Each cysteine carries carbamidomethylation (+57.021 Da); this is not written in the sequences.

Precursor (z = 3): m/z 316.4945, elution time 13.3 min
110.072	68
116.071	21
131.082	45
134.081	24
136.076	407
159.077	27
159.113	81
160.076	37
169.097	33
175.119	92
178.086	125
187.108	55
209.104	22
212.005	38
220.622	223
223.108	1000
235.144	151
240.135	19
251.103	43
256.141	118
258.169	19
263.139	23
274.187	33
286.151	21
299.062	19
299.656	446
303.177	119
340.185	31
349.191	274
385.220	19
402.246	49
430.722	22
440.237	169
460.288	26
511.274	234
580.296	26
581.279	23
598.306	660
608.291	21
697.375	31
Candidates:
* SYVSAHQR | 0.99
PTMs: none
Monoisotopic mass: 946.4621 Da
Share of listed intensity explained: 91%
Bonds covered: 7 of 7
Stretches of unproven order: none
Peak labels:
mz,ion
110.072,imm H
131.082,int. SA-CO
136.076,imm Y
159.077,int. SA
159.113,int. VS-CO
169.097,int. VS-H2O
175.119,y1
187.108,int. VS
209.104,int. AH
220.622,y3²⁺
223.108,a2
235.144,int. YV-CO
251.103,b2
256.141,y4²⁺
263.139,int. YV
286.151,y2-NH3
299.656,y5²⁺
303.177,y2
340.185,y6-H2O²⁺
349.191,y6²⁺
430.722,y7²⁺
440.237,y3
511.274,y4
580.296,y5-H2O
581.279,y5-NH3
598.306,y5
697.375,y6

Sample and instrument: Source species: Homo sapiens. Sample details: strain: U2OS; material: cells; method: Q Exactive HF; fraction: F1. Digest: trypsin. Fragmentation: HCD.